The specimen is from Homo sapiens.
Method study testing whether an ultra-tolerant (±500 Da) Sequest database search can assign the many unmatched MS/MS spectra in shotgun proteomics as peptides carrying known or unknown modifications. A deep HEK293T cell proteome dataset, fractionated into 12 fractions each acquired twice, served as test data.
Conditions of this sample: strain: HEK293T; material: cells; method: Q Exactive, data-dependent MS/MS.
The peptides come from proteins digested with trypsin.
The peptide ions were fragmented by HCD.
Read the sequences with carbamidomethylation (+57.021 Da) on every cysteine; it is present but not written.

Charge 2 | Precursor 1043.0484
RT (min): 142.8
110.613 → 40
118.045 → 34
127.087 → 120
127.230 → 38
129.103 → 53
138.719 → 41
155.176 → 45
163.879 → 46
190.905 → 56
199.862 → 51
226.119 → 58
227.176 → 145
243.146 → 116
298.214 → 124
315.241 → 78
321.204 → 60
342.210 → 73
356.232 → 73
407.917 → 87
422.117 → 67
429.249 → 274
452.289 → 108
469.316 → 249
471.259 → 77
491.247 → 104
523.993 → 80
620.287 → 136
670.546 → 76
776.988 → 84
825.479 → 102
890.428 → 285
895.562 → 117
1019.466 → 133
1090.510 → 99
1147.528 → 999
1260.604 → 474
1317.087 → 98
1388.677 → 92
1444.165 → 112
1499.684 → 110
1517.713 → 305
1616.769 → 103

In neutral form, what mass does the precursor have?
Subtract 1.00728 from the m/z and multiply the result by 2: 2084.082 Da.

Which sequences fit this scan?
LLAK(carb)VEQLGAEGNVEESQK
Match probability: 0.98

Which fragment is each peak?
1147.528,y11+
1260.604,y12+
1517.713,y14+
890.428,y8+
469.316,b4+
227.176,b2+
620.287,y5+
1019.466,y9+
298.214,b3+
243.146,internal-AK(carb)
1499.684,y14-H2O+
452.289,b4-NH3+
491.247,y4+
1616.769,y15+
825.479,b7+
1090.510,y10+
1388.677,y13+
471.259,internal-AK(carb)VE
356.232,internal-LAK(carb)
129.103,y1-H2O+